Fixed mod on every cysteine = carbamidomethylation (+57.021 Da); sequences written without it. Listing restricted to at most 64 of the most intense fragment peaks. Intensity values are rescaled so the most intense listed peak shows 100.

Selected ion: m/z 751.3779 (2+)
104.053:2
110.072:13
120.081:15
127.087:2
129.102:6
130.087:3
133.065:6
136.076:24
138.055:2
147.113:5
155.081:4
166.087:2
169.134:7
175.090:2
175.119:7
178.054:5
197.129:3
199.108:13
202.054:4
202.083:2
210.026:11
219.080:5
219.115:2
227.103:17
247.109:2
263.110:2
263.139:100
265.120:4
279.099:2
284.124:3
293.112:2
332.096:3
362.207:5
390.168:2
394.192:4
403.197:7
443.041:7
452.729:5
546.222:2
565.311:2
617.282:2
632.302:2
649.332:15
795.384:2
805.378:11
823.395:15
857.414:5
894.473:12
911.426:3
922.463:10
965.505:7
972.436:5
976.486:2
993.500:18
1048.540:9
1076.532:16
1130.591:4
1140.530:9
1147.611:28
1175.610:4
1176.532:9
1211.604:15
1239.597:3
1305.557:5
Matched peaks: [(166.087, "y1 +F"), (263.139, "y2 +P"), (362.207, "y3 +V"), (649.332, "b5"), (823.395, "b7 +SS"), (922.463, "b8 +V"), (993.500, "b9 +A"), (1140.530, "b10 +M(ox)"), (1239.597, "b11 +V"), (632.302, "b5-NH3"), (805.378, "b7-H2O"), (403.197, "b7-H2O^2"), (452.729, "b8-H2O^2"), (1076.532, "b10-CH4SO"), (1175.610, "b11-CH4SO"), (894.473, "a8"), (965.505, "a9"), (1211.604, "a11"), (169.134, "VP-CO internal"), (197.129, "VP internal"), (219.080, "AM(ox) internal"), (219.115, "M(ox)V-CO internal"), (247.109, "M(ox)V internal"), (265.120, "TY internal"), (279.099, "YD internal"), (104.053, "imm. M"), (120.081, "imm. F"), (136.076, "imm. Y")]
Candidate peptides:
- RLTYDSSVAM(ox)VPF | probable
Modified residues: oxidation on M10
Intensity explained: 61%
Bond coverage: 7 of 12
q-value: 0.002
Stretches of unproven order: R1-D5

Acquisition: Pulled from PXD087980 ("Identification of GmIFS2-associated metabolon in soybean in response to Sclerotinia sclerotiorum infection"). Material from Glycine max was analysed. The study looks for proteins that associate with soybean isoflavone synthase 2 (GmIFS2) in stems infected with Sclerotinia sclerotiorum, to characterise the isoflavonoid metabolon linked to glyceollin biosynthesis. GmIFS2-YFP transgenic plants were pulled down with anti-GFP beads and compared with wild-type extracts spiked with recombinant YFP, with three biological replicates per group. The sample: strain: Williams 82; material: stem; genotype: GmIFS2-YFP transgenic; treatment: Sclerotinia sclerotiorum infection; extract: anti-GFP co-immunoprecipitation. The proteins had been digested by trypsin. The measurements were made on Q Exactive.